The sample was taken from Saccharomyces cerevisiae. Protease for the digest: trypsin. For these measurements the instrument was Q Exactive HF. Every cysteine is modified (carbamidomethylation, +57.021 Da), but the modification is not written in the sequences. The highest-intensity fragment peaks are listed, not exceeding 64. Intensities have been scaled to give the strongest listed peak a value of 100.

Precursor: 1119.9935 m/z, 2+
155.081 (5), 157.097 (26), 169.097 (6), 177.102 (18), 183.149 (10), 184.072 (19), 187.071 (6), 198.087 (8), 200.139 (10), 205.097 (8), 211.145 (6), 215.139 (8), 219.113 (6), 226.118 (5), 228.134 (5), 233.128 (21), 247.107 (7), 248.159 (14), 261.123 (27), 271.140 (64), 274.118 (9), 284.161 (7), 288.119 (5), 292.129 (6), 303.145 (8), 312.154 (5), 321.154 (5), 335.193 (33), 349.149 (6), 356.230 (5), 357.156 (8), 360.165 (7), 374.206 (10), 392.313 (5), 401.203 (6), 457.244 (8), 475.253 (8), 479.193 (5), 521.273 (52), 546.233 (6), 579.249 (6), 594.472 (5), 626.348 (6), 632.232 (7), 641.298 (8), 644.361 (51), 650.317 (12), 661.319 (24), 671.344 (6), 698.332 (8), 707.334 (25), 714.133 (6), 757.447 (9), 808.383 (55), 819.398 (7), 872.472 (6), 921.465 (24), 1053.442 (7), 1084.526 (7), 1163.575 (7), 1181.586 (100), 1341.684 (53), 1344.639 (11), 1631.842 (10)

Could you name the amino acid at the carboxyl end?
Lysine, written K.

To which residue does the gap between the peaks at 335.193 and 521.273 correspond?
The gap equals 186.080 and corresponds to tryptophan (W), which has a residue mass of 186.079.

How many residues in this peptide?
21 amino acid residues.

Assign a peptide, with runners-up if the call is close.
GSGFGSADDTYPYLTGEWSTK
ID confidence: 99%

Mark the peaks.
[(248.159, "y2"), (335.193, "y3"), (521.273, "y4"), (650.317, "y5"), (707.334, "y6"), (808.383, "y7"), (921.465, "y8"), (1084.526, "y9"), (1181.586, "y10"), (1344.639, "y11"), (349.149, "b4"), (1163.575, "y10-H2O"), (184.072, "b3-H2O"), (546.233, "b7-H2O"), (321.154, "a4"), (274.118, "int(SGF-H2O)"), (288.119, "int(TGE)"), (292.129, "int(SGF)"), (374.206, "int(PYL)"), (401.203, "int(LTGE)"), (475.253, "int(PYLT)"), (661.319, "int(PYLTGE)")]

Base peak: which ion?
Ion y10 is the peak at m/z 1181.586: the last 10 residues (PYLTGEWSTK), charge 1+.